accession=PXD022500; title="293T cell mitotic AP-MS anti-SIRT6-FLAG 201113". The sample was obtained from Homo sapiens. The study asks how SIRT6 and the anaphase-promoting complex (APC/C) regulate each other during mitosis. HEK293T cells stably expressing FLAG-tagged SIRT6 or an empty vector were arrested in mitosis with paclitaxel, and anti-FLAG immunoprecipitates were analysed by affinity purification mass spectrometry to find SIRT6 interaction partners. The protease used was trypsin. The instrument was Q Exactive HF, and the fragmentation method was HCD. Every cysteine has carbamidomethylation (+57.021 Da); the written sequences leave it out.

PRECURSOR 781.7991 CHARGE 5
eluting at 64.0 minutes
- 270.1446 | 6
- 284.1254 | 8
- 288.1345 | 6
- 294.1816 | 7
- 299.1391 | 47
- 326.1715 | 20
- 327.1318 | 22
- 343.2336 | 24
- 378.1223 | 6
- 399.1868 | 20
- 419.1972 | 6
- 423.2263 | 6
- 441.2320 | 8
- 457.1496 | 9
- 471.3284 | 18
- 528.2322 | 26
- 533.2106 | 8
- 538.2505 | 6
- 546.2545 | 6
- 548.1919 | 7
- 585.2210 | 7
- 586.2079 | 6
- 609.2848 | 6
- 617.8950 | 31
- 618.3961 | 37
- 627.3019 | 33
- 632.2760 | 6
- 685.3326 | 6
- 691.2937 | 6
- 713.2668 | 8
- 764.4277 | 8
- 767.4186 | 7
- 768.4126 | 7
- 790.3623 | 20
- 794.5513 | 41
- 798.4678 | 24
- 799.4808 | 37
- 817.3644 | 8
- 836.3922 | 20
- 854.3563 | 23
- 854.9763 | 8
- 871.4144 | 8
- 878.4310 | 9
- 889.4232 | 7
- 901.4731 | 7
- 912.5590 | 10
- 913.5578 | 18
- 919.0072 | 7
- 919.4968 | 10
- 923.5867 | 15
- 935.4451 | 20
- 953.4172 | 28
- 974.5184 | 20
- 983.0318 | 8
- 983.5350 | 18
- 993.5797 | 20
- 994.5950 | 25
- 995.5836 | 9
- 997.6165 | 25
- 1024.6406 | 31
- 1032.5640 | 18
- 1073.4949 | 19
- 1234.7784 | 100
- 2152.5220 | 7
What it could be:
1. YYPTAEEVYGPEVETIVQEEDTQPLTEPIIKPVK - 0.90
Mods: none
Elemental formula: C178H274N38O60
Precursor error: +0.9 ppm
Cleavages seen: 12 of 33
Protein: 116 kDa U5 small nuclear ribonucleoprotein component (EFTUD2, Q15029)
Location: 65-98
Protein's organism: Homo sapiens
Peaks accounted for:
- 270.1446 | 6 [int(PTA)]
- 284.1254 | 8 [int(GPE)]
- 288.1345 | 6 [?]
- 294.1816 | 7 [?]
- 299.1391 | 47 [a2]
- 326.1715 | 20 [int(PEV)]
- 327.1318 | 22 [b2]
- 343.2336 | 24 [y3]
- 378.1223 | 6 [?]
- 399.1868 | 20 [int(PTAE)]
- 419.1972 | 6 [?]
- 423.2263 | 6 [?]
- 441.2320 | 8 [int(PLTE)]
- 457.1496 | 9 [?]
- 471.3284 | 18 [y4]
- 528.2322 | 26 [int(PTAEE)]
- 533.2106 | 8 [?]
- 538.2505 | 6 [?]
- 546.2545 | 6 [?]
- 548.1919 | 7 [?]
- 585.2210 | 7 [?]
- 586.2079 | 6 [?]
- 609.2848 | 6 [?]
- 617.8950 | 31 [y11^2]
- 618.3961 | 37 [y11^2 isotope]
- 627.3019 | 33 [int(PTAEEV)]
- 632.2760 | 6 [?]
- 685.3326 | 6 [?]
- 691.2937 | 6 [?]
- 713.2668 | 8 [?]
- 764.4277 | 8 [?]
- 767.4186 | 7 [?]
- 768.4126 | 7 [?]
- 790.3623 | 20 [?]
- 794.5513 | 41 [y7]
- 798.4678 | 24 [?]
- 799.4808 | 37 [?]
- 817.3644 | 8 [?]
- 836.3922 | 20 [?]
- 854.3563 | 23 [b7]
- 854.9763 | 8 [?]
- 871.4144 | 8 [?]
- 878.4310 | 9 [?]
- 889.4232 | 7 [?]
- 901.4731 | 7 [?]
- 912.5590 | 10 [?]
- 913.5578 | 18 [?]
- 919.0072 | 7 [y16^2]
- 919.4968 | 10 [?]
- 923.5867 | 15 [y8]
- 935.4451 | 20 [?]
- 953.4172 | 28 [b8]
- 974.5184 | 20 [y17-17^2]
- 983.0318 | 8 [y17^2]
- 983.5350 | 18 [y17^2 isotope]
- 993.5797 | 20 [?]
- 994.5950 | 25 [?]
- 995.5836 | 9 [?]
- 997.6165 | 25 [?]
- 1024.6406 | 31 [y9]
- 1032.5640 | 18 [y18^2]
- 1073.4949 | 19 [?]
- 1234.7784 | 100 [y11]
- 2152.5220 | 7 [?]